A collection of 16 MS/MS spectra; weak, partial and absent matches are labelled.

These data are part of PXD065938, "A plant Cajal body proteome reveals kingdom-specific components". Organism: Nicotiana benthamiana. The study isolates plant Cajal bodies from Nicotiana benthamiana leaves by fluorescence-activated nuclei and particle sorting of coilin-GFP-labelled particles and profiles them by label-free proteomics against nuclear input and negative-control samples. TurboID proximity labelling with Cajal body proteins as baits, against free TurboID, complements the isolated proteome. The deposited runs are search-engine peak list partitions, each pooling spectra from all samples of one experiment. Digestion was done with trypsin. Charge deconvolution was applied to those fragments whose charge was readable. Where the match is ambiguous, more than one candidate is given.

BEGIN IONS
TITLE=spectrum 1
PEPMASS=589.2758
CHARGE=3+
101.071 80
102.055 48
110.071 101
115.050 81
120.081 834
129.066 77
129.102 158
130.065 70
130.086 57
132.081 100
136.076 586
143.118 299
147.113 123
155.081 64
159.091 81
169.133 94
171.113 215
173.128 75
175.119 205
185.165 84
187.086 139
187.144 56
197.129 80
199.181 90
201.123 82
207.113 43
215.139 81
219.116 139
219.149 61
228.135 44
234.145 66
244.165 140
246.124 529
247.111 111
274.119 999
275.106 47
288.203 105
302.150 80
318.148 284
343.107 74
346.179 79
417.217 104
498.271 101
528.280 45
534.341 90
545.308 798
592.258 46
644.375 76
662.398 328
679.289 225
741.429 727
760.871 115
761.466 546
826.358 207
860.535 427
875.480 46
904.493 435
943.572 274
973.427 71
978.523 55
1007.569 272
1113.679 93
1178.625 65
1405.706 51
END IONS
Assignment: AGASGLAYTFFSDQDSK at M+1
Posterior probability: 0.98
Other possibilities: -
PTMs: none | Residues whose order the peaks leave open: A1-G2, A3-A7, Y8-T9, D13-D15
Peak assignments: Imm-F = 120.081, Imm-Y = 136.076, y6 = 679.289, y7 = 826.358, y1-H2O = 129.102, y1 = 147.113, a2 = 101.071, b2 = 129.066, y8 = 973.427, y2 = 234.145, y1-NH3 = 130.086, y5 = 592.258, b7 = 528.280

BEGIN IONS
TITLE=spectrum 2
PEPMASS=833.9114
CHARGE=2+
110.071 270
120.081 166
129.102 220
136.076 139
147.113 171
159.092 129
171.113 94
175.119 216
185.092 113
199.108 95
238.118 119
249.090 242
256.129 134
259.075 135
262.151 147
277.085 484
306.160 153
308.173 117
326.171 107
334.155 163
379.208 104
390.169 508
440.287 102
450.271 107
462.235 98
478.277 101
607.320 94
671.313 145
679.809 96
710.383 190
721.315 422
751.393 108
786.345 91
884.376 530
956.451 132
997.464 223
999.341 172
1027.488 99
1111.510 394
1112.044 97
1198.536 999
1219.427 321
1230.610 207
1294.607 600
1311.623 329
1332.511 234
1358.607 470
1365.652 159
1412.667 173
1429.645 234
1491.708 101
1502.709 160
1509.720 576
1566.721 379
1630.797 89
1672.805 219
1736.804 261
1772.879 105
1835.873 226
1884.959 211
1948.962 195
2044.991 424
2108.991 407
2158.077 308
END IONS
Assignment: VGPTLSNLYGSDWEK at M+1
Posterior probability: 0.99
Other possibilities: -
PTMs: none | Residues whose order the peaks leave open: V1-G2, G10-D12, W13-E14
Peak assignments: y10 = 1198.536, y13 = 1509.720, y7 = 884.376, y6 = 721.315, y9 = 1111.510, y11 = 1311.623, y8 = 997.464, a2 = 129.102, y12 = 1412.667, y1 = 147.113, Imm-Y = 136.076, internal GPT = 256.129, Imm-W = 159.092, internal GPT-H2O = 238.118, b5-H2O = 450.271, y13-H2O = 1491.708, y3 = 462.235

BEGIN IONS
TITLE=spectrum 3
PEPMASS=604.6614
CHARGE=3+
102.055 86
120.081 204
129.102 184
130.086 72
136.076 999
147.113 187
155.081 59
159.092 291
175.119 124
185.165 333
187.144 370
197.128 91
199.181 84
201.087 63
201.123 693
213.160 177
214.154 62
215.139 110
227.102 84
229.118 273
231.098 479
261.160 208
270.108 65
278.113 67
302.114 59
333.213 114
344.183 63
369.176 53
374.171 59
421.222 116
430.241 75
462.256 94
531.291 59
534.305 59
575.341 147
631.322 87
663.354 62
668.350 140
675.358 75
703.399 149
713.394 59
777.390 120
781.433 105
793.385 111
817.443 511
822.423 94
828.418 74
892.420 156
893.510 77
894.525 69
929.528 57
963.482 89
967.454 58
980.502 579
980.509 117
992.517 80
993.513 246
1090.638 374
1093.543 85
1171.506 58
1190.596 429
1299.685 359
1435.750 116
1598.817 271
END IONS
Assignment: LVYTEDPVILHTPTGR at M+1
Posterior probability: 0.99
Other possibilities: -
PTMs: none | Residues whose order the peaks leave open: L1-V2, T4-D6, P7-I9, P13-G15
Peak assignments: Imm-Y = 136.076, y10 = 1090.638, a2 = 185.165, y14 = 1598.817, b2 = 213.160, y6 = 668.350, y1 = 175.119, y13 = 1435.750, y7 = 781.433, Imm-E = 102.055, y4 = 430.241, y5 = 531.291

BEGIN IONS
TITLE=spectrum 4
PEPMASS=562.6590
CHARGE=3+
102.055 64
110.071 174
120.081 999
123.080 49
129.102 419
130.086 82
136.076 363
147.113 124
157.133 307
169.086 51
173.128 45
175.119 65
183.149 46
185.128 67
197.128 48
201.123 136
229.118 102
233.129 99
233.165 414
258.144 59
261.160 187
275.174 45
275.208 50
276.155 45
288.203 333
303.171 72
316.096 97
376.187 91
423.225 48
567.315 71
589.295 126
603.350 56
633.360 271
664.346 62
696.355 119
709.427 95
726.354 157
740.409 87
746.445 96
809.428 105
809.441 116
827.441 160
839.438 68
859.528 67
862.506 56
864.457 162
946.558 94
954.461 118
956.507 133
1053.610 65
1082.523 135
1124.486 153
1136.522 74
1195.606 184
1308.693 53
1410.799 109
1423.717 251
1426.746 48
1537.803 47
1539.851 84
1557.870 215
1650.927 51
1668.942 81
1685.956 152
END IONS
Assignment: not identified

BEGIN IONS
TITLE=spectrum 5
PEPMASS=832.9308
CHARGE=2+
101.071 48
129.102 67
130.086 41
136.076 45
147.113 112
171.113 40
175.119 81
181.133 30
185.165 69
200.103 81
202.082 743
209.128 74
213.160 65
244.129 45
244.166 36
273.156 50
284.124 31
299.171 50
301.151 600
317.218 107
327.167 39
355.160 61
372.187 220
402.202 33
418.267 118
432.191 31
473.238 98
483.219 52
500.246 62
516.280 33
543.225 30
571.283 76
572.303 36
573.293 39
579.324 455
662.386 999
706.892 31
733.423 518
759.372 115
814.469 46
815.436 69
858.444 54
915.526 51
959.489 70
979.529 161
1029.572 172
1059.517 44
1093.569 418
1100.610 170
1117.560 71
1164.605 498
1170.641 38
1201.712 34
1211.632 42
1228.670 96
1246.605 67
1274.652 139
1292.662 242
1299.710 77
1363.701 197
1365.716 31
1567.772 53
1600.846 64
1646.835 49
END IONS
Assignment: SNVAQANM[+15.9949]VAPFTGLK at M+1
Posterior probability: 0.99
Other possibilities: -
PTMs: oxidation on M8 | Residues whose order the peaks leave open: S1-N2, M8-V9, P11-F12, G14-L15
Peak assignments: y6 = 662.386, b2 = 202.082, b3 = 301.151, y7 = 733.423, y11 = 1164.605, y10 = 1093.569, y12 = 1292.662, b4 = 372.187, y13 = 1363.701, y10-CH4SO = 1029.572, y11-CH4SO = 1100.610, y9 = 979.529, y12-H2O = 1274.652, y4 = 418.267, y1 = 147.113, y3 = 317.218, y12-CH4SO = 1228.670, internal AQ = 200.103, y13-CH4SO = 1299.710, b6 = 571.283, y1-H2O = 129.102, b5 = 500.246, b4-NH3 = 355.160, b5-NH3 = 483.219, y9-CH4SO = 915.526, internal VAQ = 299.171, a3 = 273.156, Imm-Q = 101.071, y1-NH3 = 130.086, internal VA = 171.113, internal PFTGL = 516.280, internal ANM[+15.9949]V = 432.191, b3-NH3 = 284.124

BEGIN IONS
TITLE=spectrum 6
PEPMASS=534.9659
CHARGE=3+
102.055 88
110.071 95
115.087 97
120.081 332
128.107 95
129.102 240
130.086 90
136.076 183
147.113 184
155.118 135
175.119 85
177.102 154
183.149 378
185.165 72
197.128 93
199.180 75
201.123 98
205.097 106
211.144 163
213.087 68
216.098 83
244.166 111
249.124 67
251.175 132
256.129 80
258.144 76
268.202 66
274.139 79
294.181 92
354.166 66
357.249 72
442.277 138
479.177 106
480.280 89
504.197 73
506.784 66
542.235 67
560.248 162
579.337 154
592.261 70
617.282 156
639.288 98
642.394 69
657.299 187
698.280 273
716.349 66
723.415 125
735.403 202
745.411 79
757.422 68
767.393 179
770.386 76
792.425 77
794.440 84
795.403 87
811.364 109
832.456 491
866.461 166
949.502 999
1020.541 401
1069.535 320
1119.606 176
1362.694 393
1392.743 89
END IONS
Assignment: PLSSVVAPC[+57.0215]LHGPLR
Posterior probability: 0.98
Other possibilities: -
PTMs: carbamidomethylation on C9 | Error: +2.9 ppm | Residues whose order the peaks leave open: P1-L2, S3-V5, P8-L10, G12-L14
Peak assignments: y8 = 949.502, y9 = 1020.541, a2 = 183.149, y10 = 1119.606, b2 = 211.144, y5 = 579.337, y4 = 442.277, Imm-H = 110.071, y13 = 1392.743, y1 = 175.119, internal SSV-H2O = 256.129, internal SSV = 274.139

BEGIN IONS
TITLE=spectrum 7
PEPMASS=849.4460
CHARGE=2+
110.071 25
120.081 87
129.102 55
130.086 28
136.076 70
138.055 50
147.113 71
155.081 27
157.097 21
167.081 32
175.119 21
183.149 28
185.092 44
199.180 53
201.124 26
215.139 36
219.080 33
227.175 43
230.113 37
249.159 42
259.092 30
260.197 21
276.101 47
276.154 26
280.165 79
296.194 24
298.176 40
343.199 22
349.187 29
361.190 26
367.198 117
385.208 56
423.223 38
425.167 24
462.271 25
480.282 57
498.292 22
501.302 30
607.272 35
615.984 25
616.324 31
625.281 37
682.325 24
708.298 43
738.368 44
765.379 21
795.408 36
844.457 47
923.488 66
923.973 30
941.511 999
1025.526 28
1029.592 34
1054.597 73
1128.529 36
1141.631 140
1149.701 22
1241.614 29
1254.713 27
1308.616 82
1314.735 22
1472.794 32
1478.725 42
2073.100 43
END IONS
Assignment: EEPSLSIPPAMDGLLK at M+1
Posterior probability: 0.99
Other possibilities: -
PTMs: none | Residues whose order the peaks leave open: P3-S4, P9-L14
Peak assignments: y9 = 941.511, y11 = 1141.631, internal PSL-H2O = 280.165, y10 = 1054.597, y1 = 147.113, internal PSLS = 385.208, y1-H2O = 129.102, internal LL-CO = 199.180, y8 = 844.457, b7-H2O = 738.368, internal PS = 185.092, internal LL = 227.175, internal PSL = 298.176, b6-H2O = 625.281, internal PS-H2O = 167.081, b2 = 259.092, y1-NH3 = 130.086, y12 = 1254.713, internal SL = 201.124, b4-H2O = 425.167, internal PSLSI = 498.292, y2 = 260.197, internal PS-CO = 157.097

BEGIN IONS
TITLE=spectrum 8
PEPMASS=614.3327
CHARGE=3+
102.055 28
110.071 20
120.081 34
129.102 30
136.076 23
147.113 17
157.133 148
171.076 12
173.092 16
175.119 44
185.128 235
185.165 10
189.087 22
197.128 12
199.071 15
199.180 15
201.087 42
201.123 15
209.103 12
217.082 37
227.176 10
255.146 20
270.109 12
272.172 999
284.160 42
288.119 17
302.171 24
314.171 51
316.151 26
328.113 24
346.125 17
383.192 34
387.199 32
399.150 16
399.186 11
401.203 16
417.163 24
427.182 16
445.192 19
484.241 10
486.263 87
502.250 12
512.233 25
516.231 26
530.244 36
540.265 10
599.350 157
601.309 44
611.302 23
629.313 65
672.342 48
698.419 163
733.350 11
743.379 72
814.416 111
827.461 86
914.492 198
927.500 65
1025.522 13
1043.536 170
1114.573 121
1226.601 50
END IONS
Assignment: ATEDLLRARPSKEEPK at M+1
Posterior probability: 0.80
Other possibilities: something unlisted (confidence 0.20)
Peak assignments: y7 = 814.416, b5 = 530.244, y1-H2O = 129.102, Imm-E = 102.055, b5-H2O = 512.233, b4 = 417.163, y1 = 147.113, b2 = 173.092, b4-H2O = 399.150, y4 = 502.250, y4-H2O = 484.241

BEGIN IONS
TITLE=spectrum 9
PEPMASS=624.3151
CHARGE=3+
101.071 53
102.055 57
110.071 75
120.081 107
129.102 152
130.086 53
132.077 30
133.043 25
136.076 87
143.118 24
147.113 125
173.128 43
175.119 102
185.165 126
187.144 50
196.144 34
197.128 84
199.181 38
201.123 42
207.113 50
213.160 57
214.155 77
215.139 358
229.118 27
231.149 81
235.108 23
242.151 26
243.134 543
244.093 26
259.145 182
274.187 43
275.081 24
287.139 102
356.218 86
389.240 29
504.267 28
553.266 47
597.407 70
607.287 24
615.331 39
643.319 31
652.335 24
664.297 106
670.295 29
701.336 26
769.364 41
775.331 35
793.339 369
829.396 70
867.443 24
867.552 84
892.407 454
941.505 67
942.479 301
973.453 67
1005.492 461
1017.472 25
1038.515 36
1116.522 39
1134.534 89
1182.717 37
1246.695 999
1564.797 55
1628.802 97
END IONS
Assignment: QLPNEHLSDLAVSM[+15.9949]ATK at M+1
Posterior probability: 0.60
Other possibilities: something unlisted (confidence 0.40)
Peak assignments: y1-H2O = 129.102, y1 = 147.113, y15 = 1628.802, a2 = 214.155, Imm-H = 110.071, Imm-E = 102.055, y15-CH4SO = 1564.797, a1 = 101.071, y1-NH3 = 130.086, y5 = 553.266, y10 = 1038.515, b2 = 242.151, b6-H2O = 701.336, b9-NH3 = 1017.472, y6 = 652.335

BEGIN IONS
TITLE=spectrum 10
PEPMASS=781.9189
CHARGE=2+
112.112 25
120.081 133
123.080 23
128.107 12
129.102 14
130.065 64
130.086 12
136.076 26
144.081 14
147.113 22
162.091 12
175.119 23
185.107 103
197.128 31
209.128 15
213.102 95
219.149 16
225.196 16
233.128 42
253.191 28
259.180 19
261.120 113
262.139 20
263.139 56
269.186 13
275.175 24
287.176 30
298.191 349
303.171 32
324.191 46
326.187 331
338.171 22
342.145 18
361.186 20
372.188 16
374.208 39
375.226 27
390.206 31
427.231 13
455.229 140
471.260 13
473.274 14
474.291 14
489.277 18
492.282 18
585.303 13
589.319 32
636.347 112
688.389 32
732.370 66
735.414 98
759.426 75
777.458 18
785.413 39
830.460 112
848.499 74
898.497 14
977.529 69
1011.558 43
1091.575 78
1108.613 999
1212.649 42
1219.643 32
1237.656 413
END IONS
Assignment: [+26.0157]-IWEPYLVFVSQR
Posterior probability: 0.85
Other possibilities: something unlisted (confidence 0.15)
PTMs: an acetaldehyde adduct on the N-terminus | Error: -3.9 ppm | Residues whose order the peaks leave open: I1-W2, S10-Q11
Peak assignments: y9 = 1108.613, y10 = 1237.656, a2 = 298.191, b2 = 326.187, b3 = 455.229, Imm-F = 120.081, y5 = 636.347, y6 = 735.414, y7 = 848.499, y8 = 1011.558, internal PYL = 374.208, y10-H2O = 1219.643, y3 = 390.206, Imm-Y = 136.076, a1 = 112.112, y1 = 175.119, y4 = 489.277, internal PYLV = 473.274, a3 = 427.231

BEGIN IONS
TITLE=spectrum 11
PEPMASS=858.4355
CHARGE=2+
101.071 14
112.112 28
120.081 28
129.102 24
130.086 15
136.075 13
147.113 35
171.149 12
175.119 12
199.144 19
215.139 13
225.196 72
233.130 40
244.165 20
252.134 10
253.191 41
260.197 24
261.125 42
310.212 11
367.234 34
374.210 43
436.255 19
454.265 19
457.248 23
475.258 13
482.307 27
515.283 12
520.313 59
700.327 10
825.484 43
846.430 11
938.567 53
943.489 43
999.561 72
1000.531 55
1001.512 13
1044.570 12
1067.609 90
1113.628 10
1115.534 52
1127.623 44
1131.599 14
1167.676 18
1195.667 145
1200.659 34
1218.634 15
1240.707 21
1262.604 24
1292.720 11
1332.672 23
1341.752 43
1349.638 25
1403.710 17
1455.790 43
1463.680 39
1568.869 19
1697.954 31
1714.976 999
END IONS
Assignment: [+26.0157]-LLNSFDGPPTFEQPK
Posterior probability: 0.85
Other possibilities: something unlisted (confidence 0.15)
PTMs: an acetaldehyde adduct on the N-terminus | Error: -0.1 ppm | Residues whose order the peaks leave open: L1-L2, D6-G7, P9-Q13
Peak assignments: a2 = 225.196, y10 = 1115.534, y8 = 943.489, b2 = 253.191, y13 = 1463.680, y1 = 147.113, b3 = 367.234, a1 = 112.112, Imm-F = 120.081, y12 = 1349.638, y11 = 1262.604, y1-H2O = 129.102, y2 = 244.165, b4-H2O = 436.255, b4 = 454.265, y1-NH3 = 130.086, Imm-Q = 101.071, y7 = 846.430

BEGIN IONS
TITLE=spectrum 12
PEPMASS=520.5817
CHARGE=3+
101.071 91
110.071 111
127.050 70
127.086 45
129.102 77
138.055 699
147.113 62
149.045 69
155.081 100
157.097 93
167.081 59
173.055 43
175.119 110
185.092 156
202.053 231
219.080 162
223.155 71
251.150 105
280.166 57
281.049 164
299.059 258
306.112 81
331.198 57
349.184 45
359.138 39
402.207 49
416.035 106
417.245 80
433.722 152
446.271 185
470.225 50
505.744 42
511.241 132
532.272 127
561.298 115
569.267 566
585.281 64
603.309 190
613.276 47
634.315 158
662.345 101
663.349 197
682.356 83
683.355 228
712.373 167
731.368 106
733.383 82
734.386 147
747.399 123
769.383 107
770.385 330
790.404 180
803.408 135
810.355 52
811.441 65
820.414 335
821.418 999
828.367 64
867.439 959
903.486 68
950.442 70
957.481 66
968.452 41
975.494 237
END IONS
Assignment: M[+15.9949]QHSLSQQADLER at M+1
Posterior probability: 0.80
Other possibilities: MQH[+15.9949]SLSQQADLER at M+1 (confidence 0.10)
Peak assignments, taking the likeliest candidate: y5 = 603.309, y4 = 532.272, Imm-H = 110.071, y1 = 175.119, y6 = 731.368, Imm-Q = 101.071, y3 = 417.245, b7 = 828.367, a5 = 585.281, b7-H2O = 810.355, b5 = 613.276

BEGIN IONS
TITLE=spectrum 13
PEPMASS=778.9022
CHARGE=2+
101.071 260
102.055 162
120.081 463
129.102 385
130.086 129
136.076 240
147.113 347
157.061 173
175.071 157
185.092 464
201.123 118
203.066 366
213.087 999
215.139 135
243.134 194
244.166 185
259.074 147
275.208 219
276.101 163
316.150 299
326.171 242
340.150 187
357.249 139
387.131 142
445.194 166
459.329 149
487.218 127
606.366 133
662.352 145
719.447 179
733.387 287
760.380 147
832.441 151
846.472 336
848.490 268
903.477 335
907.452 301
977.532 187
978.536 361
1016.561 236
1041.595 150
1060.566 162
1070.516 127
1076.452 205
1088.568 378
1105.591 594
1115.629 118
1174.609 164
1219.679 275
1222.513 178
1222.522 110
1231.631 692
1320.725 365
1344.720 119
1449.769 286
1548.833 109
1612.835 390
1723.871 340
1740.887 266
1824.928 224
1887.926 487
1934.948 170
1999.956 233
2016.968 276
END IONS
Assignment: [+26.0157]-DALGNDVIASEWLK
Posterior probability: 0.80
Other possibilities: something unlisted (confidence 0.20)
Peak assignments: b2 = 213.087, y11 = 1231.631, a2 = 185.092, y1-H2O = 129.102, y1 = 147.113, y7 = 846.472, y6 = 733.387, b3 = 326.171, y10 = 1174.609, y9 = 1060.566, Imm-E = 102.055, y5 = 662.352, y1-NH3 = 130.086, y12 = 1344.720

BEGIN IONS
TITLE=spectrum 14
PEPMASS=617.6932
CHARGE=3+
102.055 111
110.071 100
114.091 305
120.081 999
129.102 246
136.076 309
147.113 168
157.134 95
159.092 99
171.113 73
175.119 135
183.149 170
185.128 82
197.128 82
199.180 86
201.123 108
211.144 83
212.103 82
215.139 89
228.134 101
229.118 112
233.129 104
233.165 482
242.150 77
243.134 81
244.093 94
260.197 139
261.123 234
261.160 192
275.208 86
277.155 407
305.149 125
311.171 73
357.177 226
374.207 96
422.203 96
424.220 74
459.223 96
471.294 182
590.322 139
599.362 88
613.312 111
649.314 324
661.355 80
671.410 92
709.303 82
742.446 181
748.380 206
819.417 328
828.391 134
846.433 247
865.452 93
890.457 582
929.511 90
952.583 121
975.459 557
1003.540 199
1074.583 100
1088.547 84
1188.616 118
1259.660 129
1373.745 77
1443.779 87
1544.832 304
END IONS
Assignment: LTNLVEIDPLASLPNLK at M+1
Posterior probability: 0.90
Other possibilities: -
PTMs: none | Residues whose order the peaks leave open: L1-T2, N3-D8, P9-L10, S12-L13, P14-N15
Peak assignments: y1-H2O = 129.102, y4 = 471.294, y7 = 742.446, y1 = 147.113, y2 = 260.197, y9 = 952.583, Imm-E = 102.055, y6 = 671.410, b2 = 215.139, b2-H2O = 197.128, b3-H2O = 311.171

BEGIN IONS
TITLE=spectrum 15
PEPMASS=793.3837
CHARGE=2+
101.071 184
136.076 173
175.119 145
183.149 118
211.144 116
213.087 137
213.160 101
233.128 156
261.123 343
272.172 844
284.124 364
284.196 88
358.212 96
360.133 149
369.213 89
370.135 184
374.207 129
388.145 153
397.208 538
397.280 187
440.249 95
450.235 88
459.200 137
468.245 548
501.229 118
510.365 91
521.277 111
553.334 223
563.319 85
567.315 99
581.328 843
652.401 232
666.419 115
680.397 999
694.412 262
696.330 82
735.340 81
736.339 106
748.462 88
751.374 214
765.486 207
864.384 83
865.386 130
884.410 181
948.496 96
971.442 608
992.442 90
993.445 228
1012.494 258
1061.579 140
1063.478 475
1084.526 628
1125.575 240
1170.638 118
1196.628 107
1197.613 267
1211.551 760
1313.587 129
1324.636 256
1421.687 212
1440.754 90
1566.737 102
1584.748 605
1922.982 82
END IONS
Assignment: DGSQILSTSFDSTAR at M+1
Posterior probability: 0.90
Other possibilities: -
PTMs: none | Residues whose order the peaks leave open: D1-Q4, T8-S9, F10-A14
Peak assignments: y10 = 1084.526, y9 = 971.442, precursor = 1584.748, y11 = 1197.613, Imm-Q = 101.071, b4-H2O = 370.135, y8 = 884.410, b4 = 388.145, y1 = 175.119, b5 = 501.229, y6 = 696.330

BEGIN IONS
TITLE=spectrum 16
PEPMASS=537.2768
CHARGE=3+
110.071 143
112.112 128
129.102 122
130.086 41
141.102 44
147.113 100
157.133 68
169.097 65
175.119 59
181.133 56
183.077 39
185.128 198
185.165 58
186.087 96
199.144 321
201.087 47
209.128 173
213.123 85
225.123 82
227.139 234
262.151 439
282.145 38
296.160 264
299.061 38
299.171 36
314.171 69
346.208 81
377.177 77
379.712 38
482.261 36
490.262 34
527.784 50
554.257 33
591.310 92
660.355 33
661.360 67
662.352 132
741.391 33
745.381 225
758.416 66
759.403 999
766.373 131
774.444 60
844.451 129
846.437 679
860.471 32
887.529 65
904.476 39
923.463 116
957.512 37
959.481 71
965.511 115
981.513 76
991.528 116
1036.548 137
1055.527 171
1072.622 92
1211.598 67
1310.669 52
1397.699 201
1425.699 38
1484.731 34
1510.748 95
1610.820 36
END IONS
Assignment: [+26.0157]-VSSVTEHVGVQDAGAK
Posterior probability: 0.80
Other possibilities: something unlisted (confidence 0.20)
Peak assignments: y8 = 745.381, y14 = 1397.699, a2 = 185.128, Imm-H = 110.071, b7 = 766.373, y9 = 844.451, y1-H2O = 129.102, y1 = 147.113, b2 = 213.123, y4 = 346.208, y10 = 981.513, y12 = 1211.598, y13 = 1310.669, y1-NH3 = 130.086, b3-H2O = 282.145, b5-H2O = 482.261, y15 = 1484.731